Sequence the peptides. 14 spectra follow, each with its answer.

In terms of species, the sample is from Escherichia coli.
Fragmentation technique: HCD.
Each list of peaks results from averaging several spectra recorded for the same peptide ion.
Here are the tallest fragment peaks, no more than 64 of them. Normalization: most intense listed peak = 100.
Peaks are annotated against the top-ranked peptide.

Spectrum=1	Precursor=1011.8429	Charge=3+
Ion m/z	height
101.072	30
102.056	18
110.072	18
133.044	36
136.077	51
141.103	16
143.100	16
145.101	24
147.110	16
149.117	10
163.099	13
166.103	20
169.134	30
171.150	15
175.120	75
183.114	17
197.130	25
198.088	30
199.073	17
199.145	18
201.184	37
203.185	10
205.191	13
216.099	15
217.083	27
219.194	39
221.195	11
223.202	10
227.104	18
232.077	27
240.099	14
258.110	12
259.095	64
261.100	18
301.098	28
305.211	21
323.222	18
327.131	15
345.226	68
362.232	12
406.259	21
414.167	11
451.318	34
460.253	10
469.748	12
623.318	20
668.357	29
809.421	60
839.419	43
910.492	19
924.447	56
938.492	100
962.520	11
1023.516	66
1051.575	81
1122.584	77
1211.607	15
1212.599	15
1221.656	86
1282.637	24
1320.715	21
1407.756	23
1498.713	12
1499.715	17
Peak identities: y1 +R (175.120), y3 +AV (345.226), y4 +D (460.253), y5 +Y (623.318), y7 +SV (809.421), y8 +D (924.447), y9 +V (1023.516), y10 +V (1122.584), y11 +V (1221.656), y12 +V (1320.715), y13 +S (1407.756), b1 +[iTRAQ8plex]-T (406.259), b3 +FD (668.357), b5 +NG (839.419), b6 +V (938.492), b7 +I (1051.575), b8 +C[Carbamidomethyl] (1211.607), b9 +A (1282.637), b11 +SE (1498.713), a6 (910.492), internal-VV-CO (171.150), internal-QS-H2O (198.088), internal-SE-H2O (199.073), internal-VV (199.145), internal-QS (216.099), internal-SE (217.083), internal-C[Carbamidomethyl]A (232.077), internal-EQ-H2O (240.099), internal-EQ (258.110), imm Q (101.072), imm E (102.056), imm C(cam) (133.044), imm Y (136.077), intact tag (305.211), b8 M+1 (1212.599), b11 M+1 (1499.715)
Top hit: [iTRAQ8plex]-TFDNGVIC[Carbamidomethyl]ASEQSVVVVDSVYDAVR
Estimated confidence: firm, 99%

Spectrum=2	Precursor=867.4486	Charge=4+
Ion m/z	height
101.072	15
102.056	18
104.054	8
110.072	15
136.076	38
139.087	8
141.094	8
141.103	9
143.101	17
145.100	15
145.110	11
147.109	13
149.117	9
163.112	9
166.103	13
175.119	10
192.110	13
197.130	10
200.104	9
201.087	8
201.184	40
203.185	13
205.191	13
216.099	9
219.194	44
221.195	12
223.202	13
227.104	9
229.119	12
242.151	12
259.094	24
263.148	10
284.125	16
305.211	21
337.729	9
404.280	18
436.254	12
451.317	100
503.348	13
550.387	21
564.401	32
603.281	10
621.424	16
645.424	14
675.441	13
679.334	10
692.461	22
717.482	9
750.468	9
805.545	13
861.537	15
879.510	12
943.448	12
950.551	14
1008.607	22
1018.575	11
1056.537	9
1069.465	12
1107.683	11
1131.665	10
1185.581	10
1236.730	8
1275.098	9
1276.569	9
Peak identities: y1 +K[iTRAQ8plex] (451.317), y2 +L (564.401), y3 +Q (692.461), y4 +I (805.545), b1 +[iTRAQ8plex]-M (436.254), b3 +QD (679.334), b5 +YT (943.448), b6 +L (1056.537), b7 +E (1185.581), b19++ (1275.098), y3-NH3 (675.441), imm Q (101.072), imm E (102.056), imm M (104.054), imm Y (136.076), intact tag (305.211)
Top hit: [iTRAQ8plex]-MQDYTLEAEEGRDM[Oxidation]M[Oxidation]LLDALIQLK[iTRAQ8plex]
Estimated confidence: good, 90%

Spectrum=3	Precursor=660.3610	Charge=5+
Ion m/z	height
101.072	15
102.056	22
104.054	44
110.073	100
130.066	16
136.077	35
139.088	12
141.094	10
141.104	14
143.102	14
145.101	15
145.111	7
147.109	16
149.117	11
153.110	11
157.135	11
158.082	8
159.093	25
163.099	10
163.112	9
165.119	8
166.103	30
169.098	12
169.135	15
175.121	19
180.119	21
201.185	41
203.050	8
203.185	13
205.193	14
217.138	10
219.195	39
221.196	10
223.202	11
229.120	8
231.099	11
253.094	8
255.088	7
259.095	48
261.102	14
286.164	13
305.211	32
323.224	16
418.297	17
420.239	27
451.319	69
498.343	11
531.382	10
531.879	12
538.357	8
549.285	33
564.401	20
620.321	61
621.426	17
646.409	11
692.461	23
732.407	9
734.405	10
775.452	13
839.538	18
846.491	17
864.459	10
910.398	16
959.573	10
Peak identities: y1 +K[iTRAQ8plex] (451.319), y2 +L (564.401), y3 +G (621.426), y4 +A (692.461), y5 +F (839.538), b1 +[iTRAQ8plex]-N[Deamidated] (420.239), b2 +E (549.285), b3 +A (620.321), b5 +LM (864.459), y6-NH3 (959.573), imm E (102.056), imm M (104.054), imm H (110.073), intact tag (305.211)
Top hit: [iTRAQ8plex]-N[Deamidated]EALMTEILHDHAIDTVIHFAGLK[iTRAQ8plex]
Estimated confidence: good, 90%

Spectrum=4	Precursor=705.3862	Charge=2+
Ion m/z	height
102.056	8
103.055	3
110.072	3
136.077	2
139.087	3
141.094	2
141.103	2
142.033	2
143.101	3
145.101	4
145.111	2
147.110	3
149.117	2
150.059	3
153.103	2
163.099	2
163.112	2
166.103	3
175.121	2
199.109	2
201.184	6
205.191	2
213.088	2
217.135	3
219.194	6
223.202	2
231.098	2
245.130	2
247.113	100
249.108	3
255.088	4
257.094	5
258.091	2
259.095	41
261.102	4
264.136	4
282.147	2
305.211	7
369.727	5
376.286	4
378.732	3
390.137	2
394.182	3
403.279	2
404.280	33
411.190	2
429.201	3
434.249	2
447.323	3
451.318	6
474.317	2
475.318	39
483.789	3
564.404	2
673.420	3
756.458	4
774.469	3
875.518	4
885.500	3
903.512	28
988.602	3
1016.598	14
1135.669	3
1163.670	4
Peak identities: y1 +M (150.059), y2 +P (247.113), y3 +F (394.182), b1 +[iTRAQ8plex]-V (404.280), b2 +A (475.318), b4 +PT (673.420), b5 +T (774.469), b6 +E (903.512), b7 +L (1016.598), b8 +F (1163.670), b5-H2O (756.458), b6-H2O (885.500), a1 (376.286), a2 (447.323), a6 (875.518), a7 (988.602), a8 (1135.669), internal-PT (199.109), internal-TE-H2O (213.088), internal-FP-CO (217.135), internal-TE (231.098), internal-FP (245.130), internal-PTTE (429.201), imm E (102.056), intact tag (305.211)
Top hit: [iTRAQ8plex]-VAPTTELFPM
Estimated confidence: firm, 99%

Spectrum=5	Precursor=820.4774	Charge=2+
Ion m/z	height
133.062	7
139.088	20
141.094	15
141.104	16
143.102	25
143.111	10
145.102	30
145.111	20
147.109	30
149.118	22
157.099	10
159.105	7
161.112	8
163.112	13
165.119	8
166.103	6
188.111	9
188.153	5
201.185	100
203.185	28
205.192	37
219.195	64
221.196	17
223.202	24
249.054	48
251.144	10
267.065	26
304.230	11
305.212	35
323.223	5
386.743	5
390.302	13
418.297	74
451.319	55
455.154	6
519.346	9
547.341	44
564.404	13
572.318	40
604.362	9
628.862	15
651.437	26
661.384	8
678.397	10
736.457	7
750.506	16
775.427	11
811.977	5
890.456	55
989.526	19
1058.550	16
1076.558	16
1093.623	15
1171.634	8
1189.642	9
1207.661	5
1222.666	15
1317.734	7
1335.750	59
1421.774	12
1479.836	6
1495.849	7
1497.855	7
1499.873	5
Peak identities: y1 +K[iTRAQ8plex] (451.319), y2 +L (564.404), y3 +S (651.437), y4 +V (750.506), y8 (1093.623), y9 +E (1222.666), b1 +[iTRAQ8plex]-L (418.297), b2 +E (547.341), b3 +G (604.362), b4 +G (661.384), b5 +N (775.427), b6 +D (890.456), b7 +V (989.526), b8 +S (1076.558), b9 +L (1189.642), b8-H2O (1058.550), b9-H2O (1171.634), a1 (390.302), a2 (519.346), intact tag (305.212)
Top hit: [iTRAQ8plex]-LEGGNDVSLK[iTRAQ8plex]
Estimated confidence: firm, 99%

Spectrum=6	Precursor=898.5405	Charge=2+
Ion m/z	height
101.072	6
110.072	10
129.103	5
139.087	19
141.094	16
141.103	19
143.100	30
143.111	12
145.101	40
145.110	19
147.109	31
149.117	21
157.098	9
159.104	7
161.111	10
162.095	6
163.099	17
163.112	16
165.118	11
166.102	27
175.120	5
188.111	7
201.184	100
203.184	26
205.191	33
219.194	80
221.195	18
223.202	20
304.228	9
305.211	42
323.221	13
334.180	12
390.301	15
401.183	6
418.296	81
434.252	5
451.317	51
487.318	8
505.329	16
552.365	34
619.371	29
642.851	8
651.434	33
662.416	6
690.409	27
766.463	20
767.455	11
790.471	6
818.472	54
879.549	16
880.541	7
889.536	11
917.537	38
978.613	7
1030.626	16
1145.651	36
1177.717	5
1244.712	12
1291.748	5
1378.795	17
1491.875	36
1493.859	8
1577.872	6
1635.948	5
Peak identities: y1 +K[iTRAQ8plex] (451.317), y2 +T (552.365), y3 +V (651.434), y4 +D (766.463), y5 +I (879.549), y6 +V (978.613), y8 +AQ (1177.717), y9 +N (1291.748), y10 +S (1378.795), b1 +[iTRAQ8plex]-L (418.296), b2 +S (505.329), b3 +N (619.371), b4 +A (690.409), b5 +Q (818.472), b6 +V (917.537), b7 +I (1030.626), b8 +D (1145.651), b9 +V (1244.712), b2-H2O (487.318), a1 (390.301), a4 (662.416), a5 (790.471), precursor-H2O++ (889.536), internal-SNAQ (401.183), imm Q (101.072), intact tag (305.211), y4 M+1 (767.455), y5 M+1 (880.541)
Top hit: [iTRAQ8plex]-LSNAQVIDVTK[iTRAQ8plex]
Estimated confidence: firm, 99%

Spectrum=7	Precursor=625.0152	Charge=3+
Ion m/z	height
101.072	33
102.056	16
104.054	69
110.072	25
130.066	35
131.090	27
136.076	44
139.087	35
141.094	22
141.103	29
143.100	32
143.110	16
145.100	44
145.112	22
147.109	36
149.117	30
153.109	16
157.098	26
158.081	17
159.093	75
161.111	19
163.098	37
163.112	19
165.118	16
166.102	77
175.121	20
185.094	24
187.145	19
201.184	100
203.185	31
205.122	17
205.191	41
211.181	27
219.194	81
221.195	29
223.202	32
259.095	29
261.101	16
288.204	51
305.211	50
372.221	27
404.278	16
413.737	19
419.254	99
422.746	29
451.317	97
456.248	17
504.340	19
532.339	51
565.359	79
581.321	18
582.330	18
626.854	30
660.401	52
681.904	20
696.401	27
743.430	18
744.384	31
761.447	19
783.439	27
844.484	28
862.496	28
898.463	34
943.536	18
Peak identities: y1 +K[iTRAQ8plex] (451.317), y2 +N (565.359), y3 +M (696.401), y4 +S (783.439), y5 +D (898.463), b1 +[iTRAQ8plex]-N (419.254), b2 +L (532.339), b3 +Q (660.401), b4 +T (761.447), b5 +T (862.496), b4-H2O (743.430), b5-H2O (844.484), a2 (504.340), imm Q (101.072), imm M (104.054), intact tag (305.211)
Top hit: [iTRAQ8plex]-NLQTTLDSMNK[iTRAQ8plex]
Estimated confidence: firm, 99%

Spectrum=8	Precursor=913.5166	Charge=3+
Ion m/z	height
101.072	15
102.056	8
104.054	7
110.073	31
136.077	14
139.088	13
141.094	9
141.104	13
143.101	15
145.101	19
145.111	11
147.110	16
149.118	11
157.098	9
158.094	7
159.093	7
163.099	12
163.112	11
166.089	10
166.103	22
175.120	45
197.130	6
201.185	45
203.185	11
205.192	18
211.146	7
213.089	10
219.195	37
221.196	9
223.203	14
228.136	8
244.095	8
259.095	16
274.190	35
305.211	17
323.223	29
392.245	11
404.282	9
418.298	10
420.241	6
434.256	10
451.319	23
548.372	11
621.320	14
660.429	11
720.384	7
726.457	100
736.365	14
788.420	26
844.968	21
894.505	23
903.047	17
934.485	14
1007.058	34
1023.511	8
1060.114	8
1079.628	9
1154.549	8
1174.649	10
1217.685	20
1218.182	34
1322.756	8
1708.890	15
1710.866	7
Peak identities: y1 +R (175.120), y2 +V (274.190), y6 (726.457), y16++ (903.047), b1 +[iTRAQ8plex]-S (392.245), b4 +GGD (621.320), b5 +V (720.384), b7 +VD (934.485), b17++ (1007.058), y1-NH3 (158.094), imm Q (101.072), imm E (102.056), intact tag (305.211)
Top hit: [iTRAQ8plex]-SGGDVVDQVVRPTGLLDPIIEVR
Estimated confidence: good, 90%

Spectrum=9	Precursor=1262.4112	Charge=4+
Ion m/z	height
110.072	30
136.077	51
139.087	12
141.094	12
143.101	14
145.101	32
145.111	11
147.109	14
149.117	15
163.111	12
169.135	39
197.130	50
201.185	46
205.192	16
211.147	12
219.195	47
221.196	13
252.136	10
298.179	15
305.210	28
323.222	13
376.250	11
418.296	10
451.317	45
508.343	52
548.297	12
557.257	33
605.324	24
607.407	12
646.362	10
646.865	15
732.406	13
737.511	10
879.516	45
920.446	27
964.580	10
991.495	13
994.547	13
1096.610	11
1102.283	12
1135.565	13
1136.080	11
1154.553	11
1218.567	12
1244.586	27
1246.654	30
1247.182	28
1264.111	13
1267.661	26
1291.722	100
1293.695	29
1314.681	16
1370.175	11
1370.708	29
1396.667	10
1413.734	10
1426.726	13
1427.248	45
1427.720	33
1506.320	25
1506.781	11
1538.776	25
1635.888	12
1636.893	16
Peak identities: y1 +K[iTRAQ8plex] (451.317), y2 +G (508.343), y3 +V (607.407), y7 (879.516), y8 +N[Deamidated] (994.547), y9++ +T (548.297), y11 +PV (1291.722), y11++ (646.362), b6 (920.446), b7 +A (991.495), b8 +Y (1154.553), b9 +L (1267.661), b10 +E (1396.667), b12 +AA (1538.776), b19++ (1135.565), b24++ (1370.175), b25++ +L (1426.726), internal-PVT (298.179), internal-PVTSGD (557.257), imm H (110.072), imm Y (136.077), intact tag (305.210), y11++ M+1 (646.865), b19++ M+1 (1136.080)
Top hit: [iTRAQ8plex]-QVSGDEAYLEAAPLAELHAPAGMILPVTSGDYAIPVTN[Deamidated]GSGAVGK[iTRAQ8plex]
Estimated confidence: good, 90%

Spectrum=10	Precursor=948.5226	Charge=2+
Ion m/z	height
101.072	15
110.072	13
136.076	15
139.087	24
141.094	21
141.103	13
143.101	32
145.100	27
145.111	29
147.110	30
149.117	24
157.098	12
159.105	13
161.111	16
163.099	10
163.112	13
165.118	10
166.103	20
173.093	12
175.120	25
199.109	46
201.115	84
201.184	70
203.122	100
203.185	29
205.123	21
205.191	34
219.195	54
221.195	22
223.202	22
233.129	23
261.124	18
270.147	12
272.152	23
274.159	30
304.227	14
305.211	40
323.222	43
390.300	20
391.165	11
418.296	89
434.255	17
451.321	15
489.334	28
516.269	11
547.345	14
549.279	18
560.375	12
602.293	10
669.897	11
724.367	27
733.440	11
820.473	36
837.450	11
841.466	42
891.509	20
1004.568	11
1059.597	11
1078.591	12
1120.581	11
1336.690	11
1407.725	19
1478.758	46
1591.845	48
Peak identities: y1 +R (175.120), y6 (724.367), y7 +L (837.450), y9 +LQ (1078.591), y11 +EE (1336.690), y12 +A (1407.725), y13 +A (1478.758), b1 +[iTRAQ8plex]-L (418.296), b2 +A (489.334), b3 +A (560.375), b7 (1059.597), a1 (390.300), imm Q (101.072), imm Y (136.076), intact tag (305.211)
Top hit: [iTRAQ8plex]-LAAEELQLPTSTYR
Estimated confidence: firm, 99%

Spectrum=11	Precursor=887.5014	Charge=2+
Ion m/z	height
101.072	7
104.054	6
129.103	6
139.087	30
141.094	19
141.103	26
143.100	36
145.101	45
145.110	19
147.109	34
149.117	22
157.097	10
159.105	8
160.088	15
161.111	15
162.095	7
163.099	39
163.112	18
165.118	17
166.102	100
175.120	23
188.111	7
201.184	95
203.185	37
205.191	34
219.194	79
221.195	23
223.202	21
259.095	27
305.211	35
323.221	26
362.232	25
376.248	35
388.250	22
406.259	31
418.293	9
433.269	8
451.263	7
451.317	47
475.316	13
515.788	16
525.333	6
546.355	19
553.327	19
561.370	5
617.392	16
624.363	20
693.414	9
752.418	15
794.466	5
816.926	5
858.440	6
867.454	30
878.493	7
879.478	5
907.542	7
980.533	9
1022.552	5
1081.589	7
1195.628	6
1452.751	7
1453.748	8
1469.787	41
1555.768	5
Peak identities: y1 +K[iTRAQ8plex] (451.317), y3 +NQ (693.414), y4 +T (794.466), y5 +L (907.542), y6 +D (1022.552), b1 +[iTRAQ8plex]-T (406.259), b2 +F (553.327), b3 +A (624.363), b4 +Q (752.418), b5 +D (867.454), b6 +L (980.533), b7 +T (1081.589), b8 +N (1195.628), y2-H2O (561.370), a2 (525.333), precursor-H2O++ (878.493), imm Q (101.072), intact tag (305.211)
Top hit: [iTRAQ8plex]-TFAQDLTNQK[iTRAQ8plex]
Estimated confidence: firm, 99%

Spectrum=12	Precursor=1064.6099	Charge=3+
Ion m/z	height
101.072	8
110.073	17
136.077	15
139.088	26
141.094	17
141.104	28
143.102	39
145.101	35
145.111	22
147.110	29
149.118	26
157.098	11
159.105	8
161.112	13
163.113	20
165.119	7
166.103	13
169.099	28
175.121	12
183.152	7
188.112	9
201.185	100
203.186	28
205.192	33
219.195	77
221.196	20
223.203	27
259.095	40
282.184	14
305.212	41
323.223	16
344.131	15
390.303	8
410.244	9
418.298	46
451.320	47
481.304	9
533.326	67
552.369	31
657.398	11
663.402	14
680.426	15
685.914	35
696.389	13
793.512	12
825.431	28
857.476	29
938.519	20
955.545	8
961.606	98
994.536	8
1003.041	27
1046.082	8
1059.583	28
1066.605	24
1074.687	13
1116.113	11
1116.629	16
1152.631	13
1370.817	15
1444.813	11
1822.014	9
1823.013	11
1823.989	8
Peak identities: y1 +K[iTRAQ8plex] (451.320), y2 +T (552.369), y3 +Q (680.426), y4 +L (793.512), y6 +PA (961.606), y6++ (481.304), y7 +I (1074.687), y14 (1822.014), b1 +[iTRAQ8plex]-L (418.298), b2 +D (533.326), b3 +Y (696.389), b4 +E (825.431), b5 +L (938.519), b6 +K[iTRAQ8plex] (1370.817), b6++ (685.914), b9++ +PMD (857.476), b12++ +FSG (1003.041), b13++ +I (1059.583), b14++ +I (1116.113), y3-NH3 (663.402), a1 (390.303), internal-PA-CO (141.104), internal-PA (169.099), internal-IPA (282.184), internal-PMD (344.131), internal-PALQ (410.244), imm Q (101.072), imm Y (136.077), intact tag (305.212), b14++ M+1 (1116.629), y14 M+1 (1823.013), y14 M+2 (1823.989)
Top hit: [iTRAQ8plex]-LDYELK[iTRAQ8plex]PMDFSGIIPALQTK[iTRAQ8plex]
Estimated confidence: firm, 99%

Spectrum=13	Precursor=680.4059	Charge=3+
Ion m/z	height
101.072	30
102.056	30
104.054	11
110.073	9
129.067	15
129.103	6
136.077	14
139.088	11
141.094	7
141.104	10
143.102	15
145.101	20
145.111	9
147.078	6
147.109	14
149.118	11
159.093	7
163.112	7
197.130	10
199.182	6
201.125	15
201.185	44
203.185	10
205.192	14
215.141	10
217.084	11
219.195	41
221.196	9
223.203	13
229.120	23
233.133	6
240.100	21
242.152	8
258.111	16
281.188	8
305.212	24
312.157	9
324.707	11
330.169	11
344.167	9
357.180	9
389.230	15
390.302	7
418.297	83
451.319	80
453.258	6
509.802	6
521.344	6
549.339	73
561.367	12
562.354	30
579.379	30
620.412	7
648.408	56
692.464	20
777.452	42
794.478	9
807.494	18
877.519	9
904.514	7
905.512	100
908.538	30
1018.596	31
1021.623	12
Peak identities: y1 +K[iTRAQ8plex] (451.319), y2 +Q (579.379), y3 +L (692.464), y4 +D (807.494), y5 +T (908.538), y6 +L (1021.623), b1 +[iTRAQ8plex]-L (418.297), b2 +M (549.339), b3 +V (648.408), b4 +E (777.452), b5 +Q (905.512), b6 +I (1018.596), y2-H2O (561.367), y2-NH3 (562.354), a1 (390.302), a2 (521.344), a3 (620.412), a5 (877.519), internal-LT-H2O (197.130), internal-VE-CO (201.125), internal-LT (215.141), internal-TD (217.084), internal-VE (229.120), internal-EQ-H2O (240.100), internal-QI (242.152), internal-EQ (258.111), internal-LTD-H2O (312.157), internal-LTD (330.169), internal-VEQ (357.180), imm Q (101.072), imm E (102.056), imm M (104.054), intact tag (305.212)
Top hit: [iTRAQ8plex]-LMVEQILTDLQK[iTRAQ8plex]
Estimated confidence: firm, 99%

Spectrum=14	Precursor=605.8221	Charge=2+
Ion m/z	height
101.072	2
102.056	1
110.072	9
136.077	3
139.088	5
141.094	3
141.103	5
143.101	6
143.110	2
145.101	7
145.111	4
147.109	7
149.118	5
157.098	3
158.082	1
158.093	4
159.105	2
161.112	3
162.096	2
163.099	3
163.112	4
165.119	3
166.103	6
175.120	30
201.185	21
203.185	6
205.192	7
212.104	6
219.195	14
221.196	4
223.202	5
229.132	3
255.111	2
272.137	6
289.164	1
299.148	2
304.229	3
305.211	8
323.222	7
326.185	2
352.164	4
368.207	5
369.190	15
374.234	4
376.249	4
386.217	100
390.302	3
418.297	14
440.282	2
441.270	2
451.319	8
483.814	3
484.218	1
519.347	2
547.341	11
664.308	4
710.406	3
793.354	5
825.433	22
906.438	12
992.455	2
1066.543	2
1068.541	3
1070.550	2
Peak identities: y1 +R (175.120), y2 +N (289.164), y3 +P (386.217), y5 +YD (664.308), y6 +E (793.354), b1 +[iTRAQ8plex]-L (418.297), b2 +E (547.341), b3 +Y (710.406), b4 +D (825.433), y1-NH3 (158.093), y2-NH3 (272.137), y3-H2O (368.207), y3-NH3 (369.190), y4-NH3 (484.218), a1 (390.302), a2 (519.347), internal-PN (212.104), imm E (102.056), imm Y (136.077), intact tag (305.211)
Top hit: [iTRAQ8plex]-LEYDPNR
Estimated confidence: firm, 99%